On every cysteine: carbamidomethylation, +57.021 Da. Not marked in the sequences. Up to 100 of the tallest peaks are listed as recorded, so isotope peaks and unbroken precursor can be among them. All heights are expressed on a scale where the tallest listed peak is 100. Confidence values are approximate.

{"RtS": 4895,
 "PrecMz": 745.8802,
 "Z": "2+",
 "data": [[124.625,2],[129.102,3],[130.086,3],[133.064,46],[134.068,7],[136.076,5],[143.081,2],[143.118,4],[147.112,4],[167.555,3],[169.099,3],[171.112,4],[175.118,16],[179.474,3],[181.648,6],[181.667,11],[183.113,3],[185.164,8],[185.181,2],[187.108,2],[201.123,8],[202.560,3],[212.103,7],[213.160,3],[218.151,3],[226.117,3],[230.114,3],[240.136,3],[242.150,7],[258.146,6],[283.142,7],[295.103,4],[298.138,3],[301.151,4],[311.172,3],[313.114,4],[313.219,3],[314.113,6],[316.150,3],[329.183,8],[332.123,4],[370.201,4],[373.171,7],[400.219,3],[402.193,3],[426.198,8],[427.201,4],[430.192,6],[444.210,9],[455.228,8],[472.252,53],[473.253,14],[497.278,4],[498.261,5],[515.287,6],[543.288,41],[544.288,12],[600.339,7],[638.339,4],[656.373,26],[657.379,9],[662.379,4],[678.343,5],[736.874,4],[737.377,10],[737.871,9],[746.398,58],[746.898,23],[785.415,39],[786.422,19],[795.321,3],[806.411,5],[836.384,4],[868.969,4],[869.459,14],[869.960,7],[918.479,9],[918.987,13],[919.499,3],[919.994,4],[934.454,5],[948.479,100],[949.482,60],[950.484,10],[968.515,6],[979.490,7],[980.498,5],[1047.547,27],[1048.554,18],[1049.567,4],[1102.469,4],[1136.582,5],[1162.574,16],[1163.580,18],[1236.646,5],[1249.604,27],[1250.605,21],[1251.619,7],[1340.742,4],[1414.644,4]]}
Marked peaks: [(136.08, "immonium Y"), (143.12, "internal GI-CO"), (169.10, "internal AP"), (171.11, "internal GI"), (175.12, "y1"), (183.11, "internal IS-H2O"), (201.12, "internal IS"), (240.14, "internal APA"), (242.15, "b3"), (258.15, "internal GIS"), (298.14, "internal PAE"), (311.17, "b4-H2O"), (316.15, "internal ISD"), (329.18, "b4"), (373.17, "internal GISD"), (426.20, "b5-H2O"), (427.20, "b5-H2O 13C"), (444.21, "b5"), (455.23, "y4-NH3"), (472.25, "y4"), (473.25, "y4 13C"), (656.37, "y6"), (657.38, "y6 13C"), (736.87, "precursor-H2O^2"), (785.42, "y7"), (786.42, "y7 13C"), (1047.55, "y9"), (1048.55, "y9 13C"), (1162.57, "y10"), (1163.58, "y10 13C"), (1249.60, "y11"), (1250.61, "y11 13C"), (1251.62, "y11 13C2")]
Peptide call: AGISDVYELAPAER
Confidence: 99%
Modified residues: none; Molecular formula: C65H103N17O23; Calculated mass: 1489.7413 Da; Share of listed intensity explained: 39%; Taxon: Mycobacterium tuberculosis; Residues the ladder does not order: A1-I3, V6-Y7, L9-A10, P11-E13
Probable co-eluting peptide: AASAVVSGGPDIRPALGDPADVAK, 3+, precursor 745.40. Ions: b2 143.08, y1 147.11, y2 218.15, b3 230.11, b4 301.15, b5 400.22, y6 600.34

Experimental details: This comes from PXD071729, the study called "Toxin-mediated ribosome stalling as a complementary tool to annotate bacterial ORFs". Sampled organism(s): Mycobacterium tuberculosis H37Rv. Proteins were cut into peptides with trypsin. MS used: Orbitrap Eclipse.